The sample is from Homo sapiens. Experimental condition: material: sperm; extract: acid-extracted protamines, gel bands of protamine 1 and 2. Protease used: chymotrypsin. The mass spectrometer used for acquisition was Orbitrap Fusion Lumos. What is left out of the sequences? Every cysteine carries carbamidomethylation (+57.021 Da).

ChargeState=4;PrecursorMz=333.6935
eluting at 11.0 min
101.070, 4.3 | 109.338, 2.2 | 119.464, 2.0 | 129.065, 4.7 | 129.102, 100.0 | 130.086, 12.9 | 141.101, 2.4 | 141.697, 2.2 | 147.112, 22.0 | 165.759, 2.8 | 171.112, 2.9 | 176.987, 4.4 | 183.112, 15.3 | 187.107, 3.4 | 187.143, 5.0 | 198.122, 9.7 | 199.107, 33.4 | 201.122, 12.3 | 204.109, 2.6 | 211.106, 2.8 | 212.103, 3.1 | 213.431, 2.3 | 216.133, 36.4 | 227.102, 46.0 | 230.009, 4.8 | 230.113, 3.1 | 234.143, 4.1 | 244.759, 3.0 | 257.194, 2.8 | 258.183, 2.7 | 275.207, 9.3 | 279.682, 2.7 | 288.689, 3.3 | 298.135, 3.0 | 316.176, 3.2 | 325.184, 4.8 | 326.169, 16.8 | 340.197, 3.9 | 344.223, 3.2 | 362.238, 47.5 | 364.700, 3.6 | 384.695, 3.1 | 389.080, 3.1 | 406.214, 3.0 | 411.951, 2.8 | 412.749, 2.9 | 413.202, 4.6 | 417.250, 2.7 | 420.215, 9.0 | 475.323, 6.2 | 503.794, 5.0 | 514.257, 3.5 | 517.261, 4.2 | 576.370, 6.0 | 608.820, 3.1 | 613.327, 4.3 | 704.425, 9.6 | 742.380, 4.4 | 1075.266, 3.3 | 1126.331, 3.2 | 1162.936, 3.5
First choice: PEVSSKGATISKK (99%)
Mods: none; Explained intensity: 79%; Species: Homo sapiens; Precursor neutral mass: 1330.745 Da; Cleavage: one end was not made by the enzyme
Matched peaks: y1 (147.112); y2 (275.207); y3 (362.238); y4 (475.323); y5 (576.370); y5 2+ (288.689); y7 (704.425); y10 2+ (503.794); b2 (227.102); b3 (326.169); b4 (413.202); y1-H2O (129.102); y1-NH3 (130.086); y2-NH3 (258.183); y5-H2O 2+ (279.682); b9-H2O 2+ (420.215); a2 (199.107); int. GA-CO (101.070); int. GA (129.065); int. IS-H2O (183.112); int. VS (187.107); int. SK-H2O (198.122); int. IS (201.122); int. GAT-H2O (212.103); int. SK (216.133); int. GAT (230.113)